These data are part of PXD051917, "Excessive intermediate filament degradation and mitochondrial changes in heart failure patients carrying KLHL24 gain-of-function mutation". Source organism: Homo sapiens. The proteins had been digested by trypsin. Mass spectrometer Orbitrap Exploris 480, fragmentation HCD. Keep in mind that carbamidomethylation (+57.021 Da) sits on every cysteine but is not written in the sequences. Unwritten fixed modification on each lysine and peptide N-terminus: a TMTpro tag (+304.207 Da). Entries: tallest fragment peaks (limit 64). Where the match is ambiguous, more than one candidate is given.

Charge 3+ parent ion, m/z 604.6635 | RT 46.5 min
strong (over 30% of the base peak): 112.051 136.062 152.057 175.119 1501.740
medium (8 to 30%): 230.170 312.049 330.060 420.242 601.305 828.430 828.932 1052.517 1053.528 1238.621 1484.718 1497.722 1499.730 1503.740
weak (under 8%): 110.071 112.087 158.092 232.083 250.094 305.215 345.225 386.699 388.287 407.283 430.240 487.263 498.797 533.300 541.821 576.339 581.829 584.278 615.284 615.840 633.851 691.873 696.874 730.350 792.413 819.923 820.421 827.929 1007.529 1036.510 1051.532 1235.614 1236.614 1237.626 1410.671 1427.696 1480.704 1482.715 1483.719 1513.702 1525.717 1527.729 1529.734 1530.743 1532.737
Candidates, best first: {"DTEKENGPSAR": "fairly high, 90%"}
Modifications: only the fixed ones
Calculated mass: 1810.9670 Da
Mass error: +0.9 ppm
Matched intensity: 15%
Bond coverage: 7 of 10
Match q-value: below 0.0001
Source protein: Muskelin (MKLN1, Q9UL63)
Precursor neutral mass: 1810.969 Da
Assignments:
immonium R-NH3	112.087
y1-NH3	158.092
y1	175.119
whole tag	305.215
b1	420.242
y4	430.240
y5	487.263
b4++	541.821
y8++	581.829
y6-NH3	584.278
y6	601.305
b7++	691.873
y10++	696.874
y7	730.350